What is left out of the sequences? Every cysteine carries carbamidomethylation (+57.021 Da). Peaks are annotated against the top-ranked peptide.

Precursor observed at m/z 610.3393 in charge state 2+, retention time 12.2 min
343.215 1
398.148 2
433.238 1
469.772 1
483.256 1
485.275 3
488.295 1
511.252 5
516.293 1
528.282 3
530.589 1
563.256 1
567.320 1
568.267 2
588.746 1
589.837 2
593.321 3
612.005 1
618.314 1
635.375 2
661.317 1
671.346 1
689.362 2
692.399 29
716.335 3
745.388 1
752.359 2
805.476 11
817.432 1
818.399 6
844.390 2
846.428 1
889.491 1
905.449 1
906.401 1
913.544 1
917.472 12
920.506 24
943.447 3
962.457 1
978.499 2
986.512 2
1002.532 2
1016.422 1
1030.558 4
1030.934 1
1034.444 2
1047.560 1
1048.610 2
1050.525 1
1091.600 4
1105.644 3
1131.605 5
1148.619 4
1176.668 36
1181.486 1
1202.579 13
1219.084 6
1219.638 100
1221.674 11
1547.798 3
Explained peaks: 635.38: y5; 692.40: y6; 805.48: y7; 920.51: y8; 1091.60: y9; 1148.62: y10; 528.28: b5; 1131.61: y10-NH3; 511.25: b5-NH3; 568.27: b6-NH3; 844.39: b8-NH3; 943.45: b9-NH3
Match: AGK(carb)DLGFEVIK, probability 60%; else (carb)-AGKDLGFEVIK, probability 25%; else none of these, probability 15%
Same sequence; the site is what is uncertain.
Protein: L-arabinose-binding periplasmic protein (araF, P02924) | Species: Escherichia coli

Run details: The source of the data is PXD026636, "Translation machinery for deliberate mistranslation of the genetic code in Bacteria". This one is from Escherichia coli. Affinity-purified GFP-mCherry from E. coli; reduction, alkylation, trypsin and chymotrypsin digestion; nanoElute nanoLC on 15 cm C18 column, 21 min gradient; timsTOF Pro with trapped ion mobility. Experimental condition: material: affinity-purified GFP-mCherry reporter protein; extract: trypsin and chymotrypsin digest. Cleaved with trypsin. Spectra were acquired on timsTOF Pro.